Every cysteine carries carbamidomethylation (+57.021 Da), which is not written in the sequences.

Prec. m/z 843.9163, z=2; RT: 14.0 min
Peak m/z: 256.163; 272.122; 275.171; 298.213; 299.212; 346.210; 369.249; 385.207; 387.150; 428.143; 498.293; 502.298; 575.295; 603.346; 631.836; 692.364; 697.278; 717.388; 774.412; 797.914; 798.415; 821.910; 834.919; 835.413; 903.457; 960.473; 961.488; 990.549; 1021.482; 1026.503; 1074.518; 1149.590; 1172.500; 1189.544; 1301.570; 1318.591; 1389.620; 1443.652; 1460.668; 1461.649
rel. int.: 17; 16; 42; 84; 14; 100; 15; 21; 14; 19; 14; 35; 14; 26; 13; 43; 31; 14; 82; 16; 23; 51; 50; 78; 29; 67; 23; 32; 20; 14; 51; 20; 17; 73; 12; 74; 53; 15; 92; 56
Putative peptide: IIAAEDNGEGNTGVAAGK
Conf.: very strong
PTMs: none
Elemental formula: C69H115N21O28
Calculated mass: 1685.8220 Da
Precursor error: -2.4 ppm
Explained intensity: 72%
Cleavages seen: 13 of 17
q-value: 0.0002
From protein: Peptidase, S8A (Subtilisin) subfamily (MXAN_0653, Q1DEK2)
Protein's organism: Myxococcus xanthus
Cleavage: one end was not made by the enzyme
Stretches of unproven order: G13-V14, A16-K18
Fragment assignments: 346.210 [y4]; 1460.668 [y16]; 298.213 [b3]; 774.412 [y9]; 835.413 [precursor-NH3++]; 1318.591 [y14]; 1189.544 [y13]; 960.473 [y11]; 1389.620 [y15]; 1074.518 [y12]; 834.919 [precursor-H2O++]; 275.171 [y3]; 502.298 [y6]; 903.457 [y10]; 603.346 [y7]; 385.207 [internal IAAE]; 256.163 [internal IAA]; 272.122 [internal AAE]; 369.249 [b4]; 498.293 [b5]; 387.150 [internal AAED]; 717.388 [y8]; 1301.570 [y14-NH3]

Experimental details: The specimen is from Myxococcus xanthus DK 1622. The enzyme used for digestion was trypsin. Mass spectrometer Orbitrap Exploris 480, fragmentation HCD.